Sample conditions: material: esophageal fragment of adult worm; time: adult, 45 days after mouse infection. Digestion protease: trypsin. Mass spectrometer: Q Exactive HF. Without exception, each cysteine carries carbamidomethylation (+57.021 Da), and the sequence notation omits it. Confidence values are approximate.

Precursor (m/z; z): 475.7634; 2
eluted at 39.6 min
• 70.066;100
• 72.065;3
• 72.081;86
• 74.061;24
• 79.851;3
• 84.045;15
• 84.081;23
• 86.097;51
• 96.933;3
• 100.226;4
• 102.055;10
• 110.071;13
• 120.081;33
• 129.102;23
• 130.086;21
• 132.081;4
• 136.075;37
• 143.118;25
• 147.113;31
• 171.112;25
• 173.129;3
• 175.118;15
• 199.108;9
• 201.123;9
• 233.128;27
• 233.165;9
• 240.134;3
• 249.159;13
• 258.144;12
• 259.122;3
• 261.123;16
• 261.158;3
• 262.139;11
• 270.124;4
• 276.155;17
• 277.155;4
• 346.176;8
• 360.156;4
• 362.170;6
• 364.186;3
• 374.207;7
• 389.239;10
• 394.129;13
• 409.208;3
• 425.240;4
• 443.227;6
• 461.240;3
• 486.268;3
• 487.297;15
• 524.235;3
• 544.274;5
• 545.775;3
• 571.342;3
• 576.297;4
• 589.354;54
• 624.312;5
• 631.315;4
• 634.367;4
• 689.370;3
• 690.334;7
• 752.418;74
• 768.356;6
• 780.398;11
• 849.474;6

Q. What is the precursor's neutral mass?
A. 949.512 Da, found by subtracting 1.00728 from the m/z and multiplying the difference by 2.

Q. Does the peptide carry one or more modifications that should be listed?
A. Negative.

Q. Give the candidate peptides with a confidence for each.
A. TPYISIEK, probability 99%

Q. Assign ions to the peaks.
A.
70.066,immonium P
74.061,a1+
84.045,immonium E-H2O
84.081,immonium K-NH3
86.097,immonium L/I
102.055,immonium E
129.102,y1-H2O+
130.086,y1-NH3+
136.075,immonium Y
147.113,y1+
171.112,a2+
173.129,int IS-CO
199.108,b2+
201.123,int IS
233.128,int PY-CO
249.159,int YI-CO
258.144,y2-H2O+
261.123,int PY
276.155,y2+
277.155,int YI
346.176,int YIS-H2O
362.170,b3+
364.186,int YIS
374.207,int PYI
389.239,y3+
425.240,y7++
461.240,int PYIS
544.274,b5-H2O+
571.342,y5-H2O+
589.354,y5+
752.418,y6+
849.474,y7+

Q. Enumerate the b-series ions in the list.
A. b2 and b3.

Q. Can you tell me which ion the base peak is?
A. The ion observed at m/z 70.066 is immonium P. It represents the immonium ion of proline.